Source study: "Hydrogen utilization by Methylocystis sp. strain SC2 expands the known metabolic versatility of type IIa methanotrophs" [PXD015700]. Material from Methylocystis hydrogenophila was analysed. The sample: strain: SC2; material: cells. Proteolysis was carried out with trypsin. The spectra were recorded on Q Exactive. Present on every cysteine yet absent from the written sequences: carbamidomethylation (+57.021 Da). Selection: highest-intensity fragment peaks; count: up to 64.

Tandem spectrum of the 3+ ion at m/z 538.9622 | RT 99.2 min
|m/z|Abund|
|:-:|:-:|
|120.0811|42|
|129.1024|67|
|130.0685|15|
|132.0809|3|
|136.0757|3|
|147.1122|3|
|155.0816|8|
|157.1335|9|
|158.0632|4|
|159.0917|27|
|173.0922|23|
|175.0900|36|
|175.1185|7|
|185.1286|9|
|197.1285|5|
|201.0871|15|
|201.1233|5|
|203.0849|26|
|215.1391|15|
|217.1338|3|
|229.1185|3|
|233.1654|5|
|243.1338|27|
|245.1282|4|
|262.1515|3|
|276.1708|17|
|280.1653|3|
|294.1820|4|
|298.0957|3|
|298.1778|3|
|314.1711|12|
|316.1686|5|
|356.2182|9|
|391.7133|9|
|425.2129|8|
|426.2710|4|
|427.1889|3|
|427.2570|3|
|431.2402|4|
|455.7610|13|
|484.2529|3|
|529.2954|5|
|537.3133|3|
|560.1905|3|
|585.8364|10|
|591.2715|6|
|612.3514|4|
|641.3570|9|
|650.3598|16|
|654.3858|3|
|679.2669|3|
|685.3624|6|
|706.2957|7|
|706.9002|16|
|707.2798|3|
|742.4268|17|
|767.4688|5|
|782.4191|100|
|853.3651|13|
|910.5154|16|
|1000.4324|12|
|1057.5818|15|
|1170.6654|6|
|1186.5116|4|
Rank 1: MALELFKPFIYSR
Confidence in the match: firm, 99%
Could also be: none in contention
Chemical formula: C78H119N17O18S; Calculated monoisotopic mass: 1613.8640 Da; Explained intensity: 60%; Observed mass: 1613.865 Da; Order taken from the database: M1-A2, F9-I10
Fragment assignments: y6 (782.4191) | imm F (120.0811) | a2 (175.0900) | LE internal (243.1338) | b2 (203.0849) | FK internal (276.1708) | y7 (910.5154) | y11^2 (706.9002) | y10^2 (650.3598) | LE-CO internal (215.1391) | y8 (1057.5818) | y7^2 (455.7610) | y9^2 (585.8364) | AL internal (185.1286) | AL-CO internal (157.1335) | y10-H2O^2 (641.3570) | y6^2 (391.7133) | LEL internal (356.2182) | y3 (425.2129) | y1 (175.1185) | y5 (685.3624) | y9 (1170.6654) | b3 (316.1686) | y8^2 (529.2954) | PF internal (245.1282) | ALEL internal (427.2570) | PF-CO internal (217.1338) | y2 (262.1515) | imm Y (136.0757)
Further peaks fit a co-eluting peptide: AELDIKPSLWFFDCHFK (4+, m/z 539.02): y1 (147.1122) | b2 (201.0871) | y2 (294.1820) | b3 (314.1711) | y3 (431.2402) | y4 (591.2715) | y5 (706.2957) | y6 (853.3651) | y7 (1000.4324) | y8 (1186.5116)